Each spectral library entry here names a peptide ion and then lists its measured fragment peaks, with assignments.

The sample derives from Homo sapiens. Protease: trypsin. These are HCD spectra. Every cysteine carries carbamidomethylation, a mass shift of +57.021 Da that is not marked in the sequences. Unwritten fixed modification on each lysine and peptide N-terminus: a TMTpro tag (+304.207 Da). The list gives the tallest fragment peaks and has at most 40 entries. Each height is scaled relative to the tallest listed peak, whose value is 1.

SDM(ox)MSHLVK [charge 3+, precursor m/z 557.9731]
110.07 (1.00) [Imm-H] 179.09 (0.06)
197.10 (0.07) [internal-SH-CO] 223.15 (0.05) [internal-HL-CO]
225.10 (0.04) [internal-SH] 230.17 (0.06)
251.15 (0.05) [internal-HL] 305.21 (0.07) [whole tag]
327.66 (0.05) 388.29 (0.05)
392.25 (0.04) [b1+] 400.77 (0.05) [y4++]
451.32 (0.40) [y1+] 459.23 (0.09)
464.22 (0.07) 473.22 (0.11)
482.22 (0.04) 491.23 (0.13)
496.22 (0.07) [b6-H2O++] 505.22 (0.07) [b6++]
507.27 (0.19) [b2+] 529.77 (0.04)
550.39 (0.53) [y2+] 590.31 (0.09) [b3-CH4SO+]
645.39 (0.05) 654.31 (0.17) [b3+]
663.47 (0.27) [y3+] 693.36 (0.04)
721.35 (0.12) [b4-CH4SO+] 723.89 (0.04)
724.39 (0.04) 726.90 (0.04)
757.35 (0.04) [a4+] 780.39 (0.05)
785.35 (0.10) [b4+] 790.37 (0.11)
800.53 (0.06) [y4+] 808.38 (0.29) [b5-CH4SO+]
854.36 (0.07) [b5-H2O+] 872.38 (0.17) [b5+]
Estimated confidence: 99%

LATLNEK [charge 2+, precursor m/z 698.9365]
175.12 (0.09) 230.17 (0.43)
232.18 (0.12) 233.18 (0.22)
305.21 (0.60) [whole tag] 376.25 (0.09)
388.29 (0.17) 390.30 (0.44) [a1+]
418.30 (1.00) [b1+] 451.32 (0.62) [y1+]
489.34 (0.59) [b2+] 513.31 (0.13)
546.36 (0.09) 572.37 (0.14) [b3-H2O+]
580.36 (0.31) [y2+] 590.38 (0.72) [b3+]
675.47 (0.14) [a4+] 685.45 (0.16) [b4-H2O+]
694.41 (0.63) [y3+] 703.47 (0.41) [b4+]
807.49 (0.32) [y4+] 817.51 (0.37) [b5+]
908.54 (0.40) [y5+] 918.56 (0.10) [a6+]
946.55 (0.36) [b6+] 964.56 (0.12)
979.57 (0.54) [y6+] 1092.66 (0.19)
1164.70 (0.09) 1167.70 (0.13)
1218.71 (0.17) 1222.72 (0.10)
1223.72 (0.13) 1224.72 (0.14)
1234.74 (0.16) 1235.73 (0.64)
1236.73 (0.79) 1239.74 (0.47)
1240.74 (0.54) 1241.75 (0.71)
Estimated confidence: 99%